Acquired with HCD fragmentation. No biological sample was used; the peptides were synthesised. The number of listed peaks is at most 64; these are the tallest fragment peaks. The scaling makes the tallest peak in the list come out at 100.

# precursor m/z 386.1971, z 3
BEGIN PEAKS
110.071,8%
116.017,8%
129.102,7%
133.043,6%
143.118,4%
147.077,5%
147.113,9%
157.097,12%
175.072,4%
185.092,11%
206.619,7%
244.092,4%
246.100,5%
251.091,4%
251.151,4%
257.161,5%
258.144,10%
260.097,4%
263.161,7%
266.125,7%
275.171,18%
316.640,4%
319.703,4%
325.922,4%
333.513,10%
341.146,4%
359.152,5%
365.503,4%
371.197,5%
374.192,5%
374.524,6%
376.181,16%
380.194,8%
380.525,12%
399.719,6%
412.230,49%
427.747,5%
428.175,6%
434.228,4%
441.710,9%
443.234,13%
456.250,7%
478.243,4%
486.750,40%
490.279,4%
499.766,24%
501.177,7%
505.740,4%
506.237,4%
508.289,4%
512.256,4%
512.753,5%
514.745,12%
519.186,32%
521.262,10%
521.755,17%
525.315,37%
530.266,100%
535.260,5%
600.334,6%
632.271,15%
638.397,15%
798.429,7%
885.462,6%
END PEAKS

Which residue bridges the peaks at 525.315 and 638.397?
Observed difference: 113.082. Matching residue: leucine or isoleucine (L/I). Residue mass: 113.084.

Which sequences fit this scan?
PSSSC(cam)LLHQK, probability 0.99

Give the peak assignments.
y1 at 147.11 | y2 at 275.17 | y3 at 412.23 | y3²⁺ at 206.62 | y4 at 525.32 | y4²⁺ at 263.16 | y5 at 638.40 | y5²⁺ at 319.70 | y6 at 798.43 | y6²⁺ at 399.72 | y7 at 885.46 | y7²⁺ at 443.23 | y8²⁺ at 486.75 | y9²⁺ at 530.27 | b2 at 185.09 | b4 at 359.15 | b5 at 519.19 | b6 at 632.27 | b8²⁺ at 441.71 | b9²⁺ at 505.74 | y1-H2O at 129.10 | y2-H2O at 257.16 | y2-NH3 at 258.14 | y4-NH3 at 508.29 | y7-H2O²⁺ at 434.23 | y9-H2O²⁺ at 521.26 | y9-NH3²⁺ at 521.76 | b4-H2O at 341.15 | b5-H2O at 501.18 | a2 at 157.10 | parent-H2O³⁺ at 380.19 | parent-NH3³⁺ at 380.53 | int. SS-CO at 147.08 | int. SS at 175.07 | int. LH at 251.15 | int. HQ at 266.13 | imm. H at 110.07 | imm. C(cam) at 133.04